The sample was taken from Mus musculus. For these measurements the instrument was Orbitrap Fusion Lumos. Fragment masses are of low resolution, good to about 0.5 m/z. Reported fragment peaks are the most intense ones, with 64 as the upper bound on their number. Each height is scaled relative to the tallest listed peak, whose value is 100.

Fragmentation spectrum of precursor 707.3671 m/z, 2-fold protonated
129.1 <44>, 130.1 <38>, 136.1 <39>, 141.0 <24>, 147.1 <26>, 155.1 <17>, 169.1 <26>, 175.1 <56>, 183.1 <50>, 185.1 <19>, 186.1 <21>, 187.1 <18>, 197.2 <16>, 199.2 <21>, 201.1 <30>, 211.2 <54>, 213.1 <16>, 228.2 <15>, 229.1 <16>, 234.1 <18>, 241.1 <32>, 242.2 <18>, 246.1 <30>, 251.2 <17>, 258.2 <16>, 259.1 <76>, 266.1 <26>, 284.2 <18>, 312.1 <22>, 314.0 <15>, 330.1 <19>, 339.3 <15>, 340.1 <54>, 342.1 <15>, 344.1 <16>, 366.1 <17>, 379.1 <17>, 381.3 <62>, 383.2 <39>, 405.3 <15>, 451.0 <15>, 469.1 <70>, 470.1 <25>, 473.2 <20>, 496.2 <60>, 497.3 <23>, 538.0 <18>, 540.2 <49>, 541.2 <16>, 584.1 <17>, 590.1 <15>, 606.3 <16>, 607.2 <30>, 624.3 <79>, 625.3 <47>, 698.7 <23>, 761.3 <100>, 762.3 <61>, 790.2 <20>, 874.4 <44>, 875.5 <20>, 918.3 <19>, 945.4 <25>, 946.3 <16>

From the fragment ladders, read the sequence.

From precursor m/z 707.3671 and charge 2+, the neutral mass comes to 1412.720 Da.

For the y series, read from the C-terminus and start from water plus a proton (19.018):
y1 175.1: +156.1 = R
y2 246.1: +71.0 = A
y3 383.2: +137.1 = H
y4 496.2: +113.0 = L/I
y5 624.3: +128.1 = K/Q
y6 761.3: +137.0 = H
y7 874.4: +113.1 = L/I
y8 945.4: +71.0 = A
The gap from the last y ion to the whole peptide (MH+) is 468.3, which corresponds to a gap (residues unknown)

b ions: N-terminus first, starting mass one proton (1.007):
b2 211.2: +210.2 = a gap that fits L/I + P (order open)
b3 340.1: +128.9 = E
b4 469.1: +129.0 = E
b5 540.2: +71.1 = A
b7 790.2: +250.0 = a gap that fits C + F, or C + M(+15.99), or H + L/I, or S + Y (order open)
b8 918.3: +128.1 = K/Q

Putting the steps together: (210.2 Da)EEALH(K/Q)LHAR. This is not a full sequence. Read L as L or I.

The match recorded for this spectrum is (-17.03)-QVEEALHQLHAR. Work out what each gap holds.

(-17.03)-QV weighs 210.100, for the gap of 210.2.
Whole peptide: calculated 1412.716 Da, measured 1412.720.

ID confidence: very high
Fragment matches:
m/z 175.1: y1 +R
m/z 246.1: y2 +A
m/z 383.2: y3 +H
m/z 496.2: y4 +L
m/z 624.3: y5 +Q
m/z 761.3: y6 +H
m/z 381.3: y6^2
m/z 874.4: y7 +L
m/z 945.4: y8 +A
m/z 473.2: y8^2
m/z 538.0: y9^2 +E
m/z 211.2: b2 +(-17.03)-QV
m/z 340.1: b3 +E
m/z 469.1: b4 +E
m/z 540.2: b5 +A
m/z 790.2: b7 +LH
m/z 918.3: b8 +Q
m/z 229.1: y2-NH3
m/z 366.1: y3-NH3
m/z 606.3: y5-H2O
m/z 183.1: a2
m/z 312.1: a3
m/z 470.1: b4 M+1
m/z 497.3: y4 M+1
m/z 541.2: b5 M+1
m/z 762.3: y6 M+1
m/z 875.5: y7 M+1
m/z 946.3: y8 M+1